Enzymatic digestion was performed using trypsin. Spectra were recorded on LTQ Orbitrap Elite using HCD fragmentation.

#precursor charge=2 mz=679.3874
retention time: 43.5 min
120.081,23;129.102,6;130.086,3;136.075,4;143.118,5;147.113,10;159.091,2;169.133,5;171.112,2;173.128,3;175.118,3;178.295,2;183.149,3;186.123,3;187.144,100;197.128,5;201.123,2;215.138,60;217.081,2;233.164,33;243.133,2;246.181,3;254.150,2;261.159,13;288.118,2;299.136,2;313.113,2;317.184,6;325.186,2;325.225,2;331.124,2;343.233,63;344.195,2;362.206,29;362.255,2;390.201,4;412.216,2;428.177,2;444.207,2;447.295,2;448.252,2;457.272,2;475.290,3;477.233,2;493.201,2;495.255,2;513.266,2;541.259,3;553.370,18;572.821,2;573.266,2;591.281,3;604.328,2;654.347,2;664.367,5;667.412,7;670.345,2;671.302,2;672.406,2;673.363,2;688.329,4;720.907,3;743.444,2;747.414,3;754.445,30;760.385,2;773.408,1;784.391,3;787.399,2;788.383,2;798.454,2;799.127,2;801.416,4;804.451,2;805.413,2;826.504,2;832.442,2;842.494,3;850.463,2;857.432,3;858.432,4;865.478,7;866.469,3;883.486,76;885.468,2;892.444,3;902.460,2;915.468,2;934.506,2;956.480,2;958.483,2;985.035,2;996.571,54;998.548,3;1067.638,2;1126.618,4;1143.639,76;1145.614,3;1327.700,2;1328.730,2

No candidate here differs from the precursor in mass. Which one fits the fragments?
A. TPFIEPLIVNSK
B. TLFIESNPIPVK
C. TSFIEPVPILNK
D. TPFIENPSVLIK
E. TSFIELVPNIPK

Best fit: B
Matching the b and y ions to the spectrum gives 2 for A, 15 for B, 2 for C, 1 for D and 2 for E.

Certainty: near certain
Annotated peaks:
* 187.144 = a_2
* 1143.639 = y_10
* 883.486 = y_8
* 343.233 = y_3
* 215.138 = b_2
* 996.571 = y_9
* 233.164 = int LF-CO
* 754.445 = y_7
* 362.206 = b_3
* 120.081 = imm F
* 553.370 = y_5
* 261.159 = int LF
* 147.113 = y_1
* 865.478 = y_8-H2O
* 667.412 = y_6
* 129.102 = y_1-H2O
* 197.128 = b_2-H2O
* 390.201 = int FIE
* 1126.618 = y_10-NH3
* 475.290 = b_4
* 246.181 = y_2
* 130.086 = y_1-NH3
* 447.295 = a_4
* 787.399 = b_7-H2O
* 444.207 = int IESN
* 331.124 = int ESN
* 788.383 = b_7-NH3
* 805.413 = b_7
* 325.225 = y_3-H2O
* 412.216 = int SNPI
* 313.113 = int ESN-H2O
* 217.081 = int ES
* 477.233 = int FIES
* 299.136 = int SNP
* 604.328 = b_5
* 902.460 = b_8
* 344.195 = b_3-H2O
* 325.186 = int NPI
* 428.177 = int ESNP
* 243.133 = int IE